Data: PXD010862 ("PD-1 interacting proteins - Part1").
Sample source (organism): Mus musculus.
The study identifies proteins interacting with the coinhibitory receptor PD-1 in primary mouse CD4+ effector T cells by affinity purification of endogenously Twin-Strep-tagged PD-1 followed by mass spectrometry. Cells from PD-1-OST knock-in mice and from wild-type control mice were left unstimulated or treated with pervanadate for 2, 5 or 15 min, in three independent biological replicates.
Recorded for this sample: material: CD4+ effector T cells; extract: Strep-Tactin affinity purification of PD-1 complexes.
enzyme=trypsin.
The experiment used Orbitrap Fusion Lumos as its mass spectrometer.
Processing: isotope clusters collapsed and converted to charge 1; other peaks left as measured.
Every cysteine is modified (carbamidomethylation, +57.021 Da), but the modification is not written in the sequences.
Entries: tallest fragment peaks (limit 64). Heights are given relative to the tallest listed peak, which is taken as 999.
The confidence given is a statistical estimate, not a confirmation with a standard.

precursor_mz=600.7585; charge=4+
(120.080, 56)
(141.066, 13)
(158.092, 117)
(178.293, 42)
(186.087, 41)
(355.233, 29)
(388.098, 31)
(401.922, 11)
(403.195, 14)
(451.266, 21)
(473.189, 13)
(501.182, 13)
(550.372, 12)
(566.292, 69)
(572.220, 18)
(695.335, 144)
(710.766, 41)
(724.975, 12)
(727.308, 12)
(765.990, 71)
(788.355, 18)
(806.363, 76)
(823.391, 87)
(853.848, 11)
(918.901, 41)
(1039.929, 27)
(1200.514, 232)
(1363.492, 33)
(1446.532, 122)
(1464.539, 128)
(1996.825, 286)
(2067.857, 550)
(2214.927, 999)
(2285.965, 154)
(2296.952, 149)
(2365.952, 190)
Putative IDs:
- NAFACFDEEAIGTIQEDYLR + a calcium ion in place of two protons (+37.947 Da) (site open), probability 90%
Fragment assignments:
2214.927  y18
2067.857  y17
1996.825  y16
1200.514  prec 2+
2285.965  y19
695.335  y5
1464.539  b13
1446.532  b13-H2O
158.092  a2
823.391  y6
806.363  y6-NH3
566.292  y4
120.080  immonium F
918.901  y15 2+
186.087  b2
1363.492  b12
451.266  y3
403.195  y6-H2O 2+